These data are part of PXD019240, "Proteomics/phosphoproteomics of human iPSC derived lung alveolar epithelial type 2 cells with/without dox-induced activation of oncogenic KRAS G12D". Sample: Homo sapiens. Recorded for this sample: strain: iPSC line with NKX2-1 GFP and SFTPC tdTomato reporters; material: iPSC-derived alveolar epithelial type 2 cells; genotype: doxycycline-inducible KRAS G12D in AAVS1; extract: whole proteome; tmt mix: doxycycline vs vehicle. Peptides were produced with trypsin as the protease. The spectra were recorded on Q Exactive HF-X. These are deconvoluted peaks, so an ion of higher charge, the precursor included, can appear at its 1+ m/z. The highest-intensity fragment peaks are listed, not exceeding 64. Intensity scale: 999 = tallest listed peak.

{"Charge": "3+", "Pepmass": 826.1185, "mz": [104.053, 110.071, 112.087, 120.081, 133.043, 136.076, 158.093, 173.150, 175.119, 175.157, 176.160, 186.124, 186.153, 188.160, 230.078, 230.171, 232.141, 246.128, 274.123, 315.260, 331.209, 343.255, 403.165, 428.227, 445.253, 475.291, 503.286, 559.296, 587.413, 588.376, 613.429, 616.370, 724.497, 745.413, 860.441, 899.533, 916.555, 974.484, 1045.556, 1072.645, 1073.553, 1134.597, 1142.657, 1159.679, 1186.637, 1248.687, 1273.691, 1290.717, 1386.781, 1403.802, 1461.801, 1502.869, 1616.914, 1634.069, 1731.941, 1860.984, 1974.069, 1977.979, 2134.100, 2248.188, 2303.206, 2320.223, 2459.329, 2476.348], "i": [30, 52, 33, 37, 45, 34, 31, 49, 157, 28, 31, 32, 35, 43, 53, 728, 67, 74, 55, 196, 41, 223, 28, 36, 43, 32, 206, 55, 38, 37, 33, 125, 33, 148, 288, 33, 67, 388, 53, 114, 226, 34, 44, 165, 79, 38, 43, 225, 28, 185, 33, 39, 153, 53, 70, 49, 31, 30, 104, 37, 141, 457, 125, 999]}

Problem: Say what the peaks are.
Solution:
175.119,y1
232.141,y2
331.209,y3
445.253,y4
559.296,y5
916.555,y6
1072.645,y8
1159.679,y9
1290.717,y10
1403.802,y11
1502.869,y12
1616.914,y13
1731.941,y14
1860.984,y15
1974.069,y16
2134.100,y17
343.255,b1
503.286,b2
616.370,b3
745.413,b4
860.441,b5
974.484,b6
1073.553,b7
1186.637,b8
158.093,y1-NH3
428.227,y4-NH3
899.533,y6-NH3
1142.657,y9-NH3
1273.691,y10-NH3
1386.781,y11-NH3
315.260,a1
475.291,a2
588.376,a3
1045.556,a7
2476.348,parent
230.078,DN internal
246.128,C[Carbamidomethyl]L-CO internal
274.123,C[Carbamidomethyl]L internal
403.165,C[Carbamidomethyl]LE internal
104.053,immonium M
112.087,immonium R-NH3
133.043,immonium C(cam)
230.171,whole tag

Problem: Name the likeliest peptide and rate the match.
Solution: {"[TMT6plex]-IC[Carbamidomethyl]LEDNVLMSGVK[TMT6plex]NNVGR": "almost certain"}

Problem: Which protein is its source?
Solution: Protein FAM3C (FAM3C, Q92520), residues 85 to 102.

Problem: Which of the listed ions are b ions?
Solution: b1, b2, b3, b4, b5, b6, b7 and b8.

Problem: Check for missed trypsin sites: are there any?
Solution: The missed-cleavage count is 1, with no cut after K13.